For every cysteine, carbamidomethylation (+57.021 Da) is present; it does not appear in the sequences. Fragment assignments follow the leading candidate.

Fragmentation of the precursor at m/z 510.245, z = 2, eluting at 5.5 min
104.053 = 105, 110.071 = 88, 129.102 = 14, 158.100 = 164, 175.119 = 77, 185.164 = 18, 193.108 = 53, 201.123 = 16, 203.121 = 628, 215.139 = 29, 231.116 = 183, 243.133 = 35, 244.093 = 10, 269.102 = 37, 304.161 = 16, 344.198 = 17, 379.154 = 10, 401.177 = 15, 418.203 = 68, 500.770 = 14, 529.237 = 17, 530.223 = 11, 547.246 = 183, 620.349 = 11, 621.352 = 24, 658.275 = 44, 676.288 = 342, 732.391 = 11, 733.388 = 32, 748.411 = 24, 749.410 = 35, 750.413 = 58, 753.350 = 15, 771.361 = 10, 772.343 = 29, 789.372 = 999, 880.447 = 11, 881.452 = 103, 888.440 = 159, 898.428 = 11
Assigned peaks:
175.12,y1
304.16,y2
418.20,y3
547.25,y4
676.29,y5
789.37,y6
888.44,y7
231.12,b2
344.20,b3
401.18,y3-NH3
529.24,y4-H2O
530.22,y4-NH3
658.28,y5-H2O
771.36,y6-H2O
772.34,y6-NH3
203.12,a2
215.14,int LE-CO
243.13,int LE
244.09,int EN
104.05,immonium M
Top hit: MVLEENER, probability 99%
Molecular formula: C41H70N12O16S
Calculated mass: 1018.4753 Da
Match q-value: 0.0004

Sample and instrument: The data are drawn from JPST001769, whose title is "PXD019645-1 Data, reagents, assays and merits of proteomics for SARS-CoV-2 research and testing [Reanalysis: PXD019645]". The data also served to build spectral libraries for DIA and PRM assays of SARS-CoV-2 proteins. Digested with trypsin. Data acquired on Orbitrap Fusion Lumos.